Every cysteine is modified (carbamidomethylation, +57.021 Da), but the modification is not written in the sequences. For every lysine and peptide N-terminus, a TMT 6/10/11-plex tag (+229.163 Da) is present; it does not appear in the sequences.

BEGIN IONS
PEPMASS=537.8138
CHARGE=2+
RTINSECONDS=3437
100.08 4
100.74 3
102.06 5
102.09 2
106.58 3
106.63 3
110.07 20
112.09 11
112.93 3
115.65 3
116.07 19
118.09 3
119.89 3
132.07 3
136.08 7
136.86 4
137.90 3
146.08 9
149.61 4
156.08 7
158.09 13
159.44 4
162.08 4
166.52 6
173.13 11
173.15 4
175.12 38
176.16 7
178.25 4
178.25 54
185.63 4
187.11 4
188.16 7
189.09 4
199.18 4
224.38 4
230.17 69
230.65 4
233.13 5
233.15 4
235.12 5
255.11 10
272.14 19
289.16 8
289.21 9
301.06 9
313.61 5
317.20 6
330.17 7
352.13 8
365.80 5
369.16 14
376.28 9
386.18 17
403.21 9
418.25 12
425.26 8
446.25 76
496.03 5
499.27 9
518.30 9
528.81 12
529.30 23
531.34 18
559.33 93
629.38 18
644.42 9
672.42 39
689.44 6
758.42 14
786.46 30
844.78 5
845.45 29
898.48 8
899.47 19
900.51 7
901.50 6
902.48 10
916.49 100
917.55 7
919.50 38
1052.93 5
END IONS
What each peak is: y1 +R (175.12) | y2 +N (289.16) | y3 +N (403.21) | y5 +LI (629.38) | y6 +E (758.42) | b1 +S (317.20) | b2 +E (446.25) | b3 +L (559.33) | b4 +I (672.42) | b5 +N (786.46) | b6 +N (900.51) | y1-NH3 (158.09) | y2-NH3 (272.14) | y3-NH3 (386.18) | y4-NH3 (499.27) | a1 (289.21) | a2 (418.25) | a3 (531.34) | a4 (644.42) | parent-H2O(2+) (528.81) | parent-NH3(2+) (529.30) | Imm-E (102.06) | Imm-R-NH3 (112.09) | tag ion (230.17)
Possible identities:
1. SELINNR - 98%
Elemental formula: C42[13C]4H80N13[15N]O15; Backbone bonds with an ion: 6 of 6; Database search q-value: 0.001; Protein: DUF438 domain-containing protein (Dhaf_2669, B8FW83); Residues: 2-8; Order taken from the database: none

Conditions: Sample: Desulfitobacterium hafniense DCB-2. Proteins were cut into peptides with trypsin. Precursors were fragmented using HCD; instrument: Orbitrap Fusion Lumos.